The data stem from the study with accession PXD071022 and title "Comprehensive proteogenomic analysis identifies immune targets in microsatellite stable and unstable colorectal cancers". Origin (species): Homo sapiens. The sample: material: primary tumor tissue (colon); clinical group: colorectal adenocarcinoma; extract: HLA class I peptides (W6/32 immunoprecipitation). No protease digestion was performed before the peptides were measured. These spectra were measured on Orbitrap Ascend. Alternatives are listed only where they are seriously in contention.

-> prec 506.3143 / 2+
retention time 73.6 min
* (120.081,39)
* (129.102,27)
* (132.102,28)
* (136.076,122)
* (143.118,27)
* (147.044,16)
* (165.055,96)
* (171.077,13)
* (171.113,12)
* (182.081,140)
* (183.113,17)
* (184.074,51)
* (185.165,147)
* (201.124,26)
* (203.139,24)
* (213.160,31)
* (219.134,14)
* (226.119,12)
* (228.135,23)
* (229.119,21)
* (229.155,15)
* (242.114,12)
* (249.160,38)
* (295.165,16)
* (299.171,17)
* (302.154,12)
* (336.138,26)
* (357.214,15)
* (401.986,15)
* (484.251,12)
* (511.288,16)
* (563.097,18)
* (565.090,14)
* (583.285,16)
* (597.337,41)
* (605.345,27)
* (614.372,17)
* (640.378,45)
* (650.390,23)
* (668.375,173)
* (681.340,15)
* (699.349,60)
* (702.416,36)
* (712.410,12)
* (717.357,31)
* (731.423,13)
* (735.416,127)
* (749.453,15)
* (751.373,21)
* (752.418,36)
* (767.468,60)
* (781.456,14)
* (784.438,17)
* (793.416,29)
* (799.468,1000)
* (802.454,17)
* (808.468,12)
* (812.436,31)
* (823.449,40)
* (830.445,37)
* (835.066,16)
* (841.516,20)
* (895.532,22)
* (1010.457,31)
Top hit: LVPTRELAL
Confidence: about even, 45%
Other possibilities: IVPTRELAL (less likely, 30%)
Observed mass: 1010.614 Da
Identified fragments, taking the likeliest candidate:
* (120.081,39) <none>
* (129.102,27) <none>
* (132.102,28) <y1>
* (136.076,122) <none>
* (143.118,27) <none>
* (147.044,16) <none>
* (165.055,96) <none>
* (171.077,13) <none>
* (171.113,12) <none>
* (182.081,140) <none>
* (183.113,17) <none>
* (184.074,51) <none>
* (185.165,147) <a2>
* (201.124,26) <none>
* (203.139,24) <y2>
* (213.160,31) <b2>
* (219.134,14) <none>
* (226.119,12) <none>
* (228.135,23) <none>
* (229.119,21) <none>
* (229.155,15) <none>
* (242.114,12) <none>
* (249.160,38) <none>
* (295.165,16) <none>
* (299.171,17) <none>
* (302.154,12) <none>
* (336.138,26) <none>
* (357.214,15) <none>
* (401.986,15) <none>
* (484.251,12) <int. PTRE>
* (511.288,16) <none>
* (563.097,18) <none>
* (565.090,14) <none>
* (583.285,16) <none>
* (597.337,41) <int. PTREL>
* (605.345,27) <none>
* (614.372,17) <none>
* (640.378,45) <none>
* (650.390,23) <none>
* (668.375,173) <int. PTRELA>
* (681.340,15) <none>
* (699.349,60) <none>
* (702.416,36) <y6>
* (712.410,12) <none>
* (717.357,31) <none>
* (731.423,13) <none>
* (735.416,127) <none>
* (749.453,15) <none>
* (751.373,21) <none>
* (752.418,36) <none>
* (767.468,60) <none>
* (781.456,14) <y7-H2O>
* (784.438,17) <none>
* (793.416,29) <none>
* (799.468,1000) <y7>
* (802.454,17) <none>
* (808.468,12) <none>
* (812.436,31) <none>
* (823.449,40) <none>
* (830.445,37) <none>
* (835.066,16) <none>
* (841.516,20) <none>
* (895.532,22) <none>
* (1010.457,31) <none>